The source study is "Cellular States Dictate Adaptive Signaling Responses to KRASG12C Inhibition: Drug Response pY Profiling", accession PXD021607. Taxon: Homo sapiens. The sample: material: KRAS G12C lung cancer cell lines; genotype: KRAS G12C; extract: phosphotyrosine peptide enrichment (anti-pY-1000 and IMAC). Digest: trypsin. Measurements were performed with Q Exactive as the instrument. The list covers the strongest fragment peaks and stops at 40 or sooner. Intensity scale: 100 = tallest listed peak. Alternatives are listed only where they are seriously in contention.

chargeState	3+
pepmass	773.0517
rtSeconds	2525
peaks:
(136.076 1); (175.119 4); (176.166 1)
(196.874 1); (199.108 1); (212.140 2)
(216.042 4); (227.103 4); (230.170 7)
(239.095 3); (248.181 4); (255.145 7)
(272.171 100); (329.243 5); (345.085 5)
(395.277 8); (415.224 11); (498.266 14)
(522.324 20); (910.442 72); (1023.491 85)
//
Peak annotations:
175.12,y1 +R
272.17,y2 +P
498.27,y4 +PE
329.24,b1 +(+229.16)-V
522.32,b5^2+
910.44,b10^2+
1023.49,b12^2+ +PE
255.15,y2-NH3
199.11,PE-CO internal
227.10,PE internal
136.08,Y immonium
216.04,Y(ph) immonium
230.17,whole tag
Sequences that fit:
- (+229.16)-VK(+229.16)MPEQEY(+79.97)EFPEPR (90%)
Modifications: a TMT 6/10/11-plex tag on the N-terminus, a TMT 6/10/11-plex tag on K2 and phosphorylation on Y8
Matched intensity: 90%
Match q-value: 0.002
Source protein: Anthrax toxin receptor 1 (ANTXR1, Q9H6X2)
Position in protein: 418-431
Species: Homo sapiens
Neutral mass: 2316.133 Da
Order not shown by the fragments: K2-E5, Q6-F10, P11-E12